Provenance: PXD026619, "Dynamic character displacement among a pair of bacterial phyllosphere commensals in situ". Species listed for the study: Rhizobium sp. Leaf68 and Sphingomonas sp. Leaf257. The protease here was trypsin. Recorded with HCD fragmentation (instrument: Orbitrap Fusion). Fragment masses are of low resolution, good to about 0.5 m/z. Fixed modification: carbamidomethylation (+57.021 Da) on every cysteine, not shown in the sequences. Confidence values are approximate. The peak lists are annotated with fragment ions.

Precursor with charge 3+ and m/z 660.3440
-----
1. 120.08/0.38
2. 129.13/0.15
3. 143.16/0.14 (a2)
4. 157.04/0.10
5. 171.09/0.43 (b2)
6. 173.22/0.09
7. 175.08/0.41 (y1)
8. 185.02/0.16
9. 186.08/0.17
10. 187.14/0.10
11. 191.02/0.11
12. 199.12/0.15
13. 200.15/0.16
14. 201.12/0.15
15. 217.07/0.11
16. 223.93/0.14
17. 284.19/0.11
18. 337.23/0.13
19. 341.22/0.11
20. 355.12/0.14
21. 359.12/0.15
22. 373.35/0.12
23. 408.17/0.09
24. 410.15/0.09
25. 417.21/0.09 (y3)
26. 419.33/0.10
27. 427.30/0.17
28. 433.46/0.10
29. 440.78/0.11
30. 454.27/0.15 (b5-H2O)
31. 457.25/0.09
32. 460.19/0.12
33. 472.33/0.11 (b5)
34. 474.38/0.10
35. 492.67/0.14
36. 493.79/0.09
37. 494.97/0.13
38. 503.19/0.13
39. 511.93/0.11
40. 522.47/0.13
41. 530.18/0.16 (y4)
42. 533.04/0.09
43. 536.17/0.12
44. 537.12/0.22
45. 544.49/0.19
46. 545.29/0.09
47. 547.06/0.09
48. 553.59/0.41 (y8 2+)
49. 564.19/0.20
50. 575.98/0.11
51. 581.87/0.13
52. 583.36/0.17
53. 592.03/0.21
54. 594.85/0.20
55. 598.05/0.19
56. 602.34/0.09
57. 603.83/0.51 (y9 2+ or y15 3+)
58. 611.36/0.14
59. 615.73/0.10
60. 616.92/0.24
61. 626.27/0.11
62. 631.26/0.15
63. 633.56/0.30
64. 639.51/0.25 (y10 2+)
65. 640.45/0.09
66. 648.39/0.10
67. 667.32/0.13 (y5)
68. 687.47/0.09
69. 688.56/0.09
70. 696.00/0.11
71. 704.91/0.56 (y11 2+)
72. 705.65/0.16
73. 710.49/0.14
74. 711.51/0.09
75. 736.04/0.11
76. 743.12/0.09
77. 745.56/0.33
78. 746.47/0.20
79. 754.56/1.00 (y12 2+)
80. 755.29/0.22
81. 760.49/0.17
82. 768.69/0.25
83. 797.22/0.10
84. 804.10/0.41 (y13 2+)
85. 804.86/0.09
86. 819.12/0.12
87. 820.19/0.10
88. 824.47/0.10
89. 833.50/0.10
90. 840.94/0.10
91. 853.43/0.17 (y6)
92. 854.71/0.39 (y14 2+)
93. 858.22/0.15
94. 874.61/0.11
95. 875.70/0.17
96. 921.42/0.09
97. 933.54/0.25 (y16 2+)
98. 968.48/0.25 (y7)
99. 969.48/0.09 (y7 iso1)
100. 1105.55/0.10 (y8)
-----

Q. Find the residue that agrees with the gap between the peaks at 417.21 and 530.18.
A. Subtraction gives 112.97, which matches the residue mass of leucine or isoleucine (L/I) (113.08).

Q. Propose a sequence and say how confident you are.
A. LGTTVVMATHDWHLIER - firm

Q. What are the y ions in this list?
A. y1, y3, y4, y5, y6, y7, y8, y10, y11, y12, y13, y14 and y16.

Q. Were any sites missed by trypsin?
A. No site was missed.